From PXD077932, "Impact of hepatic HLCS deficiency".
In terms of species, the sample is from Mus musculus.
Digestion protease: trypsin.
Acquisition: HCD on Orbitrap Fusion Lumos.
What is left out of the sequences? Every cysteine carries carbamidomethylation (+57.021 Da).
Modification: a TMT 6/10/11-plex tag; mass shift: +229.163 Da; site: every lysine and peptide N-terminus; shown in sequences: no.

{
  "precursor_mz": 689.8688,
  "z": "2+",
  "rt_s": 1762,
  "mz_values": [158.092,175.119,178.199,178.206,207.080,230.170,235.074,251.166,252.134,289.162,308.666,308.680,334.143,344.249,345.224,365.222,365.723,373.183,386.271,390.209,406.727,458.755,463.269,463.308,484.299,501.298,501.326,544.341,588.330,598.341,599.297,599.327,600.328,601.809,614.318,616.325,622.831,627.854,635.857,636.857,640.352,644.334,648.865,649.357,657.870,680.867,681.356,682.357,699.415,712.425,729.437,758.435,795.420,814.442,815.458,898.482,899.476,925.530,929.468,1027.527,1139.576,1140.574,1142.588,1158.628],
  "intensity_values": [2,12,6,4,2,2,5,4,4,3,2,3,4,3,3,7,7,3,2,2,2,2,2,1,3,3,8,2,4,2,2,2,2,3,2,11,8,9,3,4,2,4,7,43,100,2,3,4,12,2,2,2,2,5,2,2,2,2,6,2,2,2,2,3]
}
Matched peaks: y1-NH3+ at 158.092, y1+ at 175.119, tag ion at 230.170, y3+ at 289.162, y4-NH3+ at 373.183, b1+ at 386.271, y4+ at 390.209, b2+ at 501.298, a3+ at 588.330, b3-NH3+ at 599.297, b3+ at 616.325, p-CH4SO++ at 657.870, p-H2O++ at 680.867, p-NH3++ at 681.356, y7-CH4SO+ at 699.415, y8-CH4SO+ at 814.442, b6-CH4SO+ at 925.530, y9-CH4SO+ at 929.468
Ranking:
  RDDM[Oxidation]LITGGR (0.90)
PTMs: oxidation on M4
Monoisotopic mass: 1377.7237 Da
Intensity explained: 48%
Cleavages seen: 6 of 9
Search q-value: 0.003
Protein: Aldehyde oxidase 3 (Aox3, G3X982)
Protein positions: 835-844
Observed mass: 1377.723 Da